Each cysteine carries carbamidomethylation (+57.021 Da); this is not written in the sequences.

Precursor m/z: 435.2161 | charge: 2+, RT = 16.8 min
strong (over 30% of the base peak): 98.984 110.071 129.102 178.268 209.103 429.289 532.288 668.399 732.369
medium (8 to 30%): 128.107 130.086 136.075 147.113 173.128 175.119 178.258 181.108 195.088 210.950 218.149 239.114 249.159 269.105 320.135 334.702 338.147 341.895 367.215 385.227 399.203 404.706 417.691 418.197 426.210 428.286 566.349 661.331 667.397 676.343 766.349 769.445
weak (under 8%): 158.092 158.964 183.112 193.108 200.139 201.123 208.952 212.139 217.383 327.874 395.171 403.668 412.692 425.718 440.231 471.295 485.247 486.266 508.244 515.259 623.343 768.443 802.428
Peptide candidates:
#1 HAEPPYR, probability 95%
Error: -1.7 ppm; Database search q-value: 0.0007; Protein: Protein piccolo (PCLO, A0A8I5NH78); Location: 2798-2804; Precursor neutral mass: 868.418 Da; Residues whose order the peaks leave open: P4-Y6
Interpreted peaks:
- 110.07: imm(H)
- 136.08: imm(Y)
- 158.09: y1-NH3
- 175.12: y1
- 181.11: a2
- 209.10: b2
- 320.14: b3-H2O
- 338.15: b3
- 426.21: p-H2O²⁺
- 515.26: y4-NH3
- 532.29: y4
- 661.33: y5
- 732.37: y6

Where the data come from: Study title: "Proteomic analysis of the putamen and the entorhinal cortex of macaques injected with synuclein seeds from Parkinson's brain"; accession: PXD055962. Baboons were injected in the striatum with small or large alpha-synuclein proteopathic seeds purified from Parkinson's disease brains to study prion-like spreading in primates. Proteomics of the putamen (local) and entorhinal cortex (distant) was performed to assess temporal and spatial responses to seed injection. Sample details: organism: Papio (baboon). Protease: trypsin. Acquired on Orbitrap Fusion Lumos with HCD.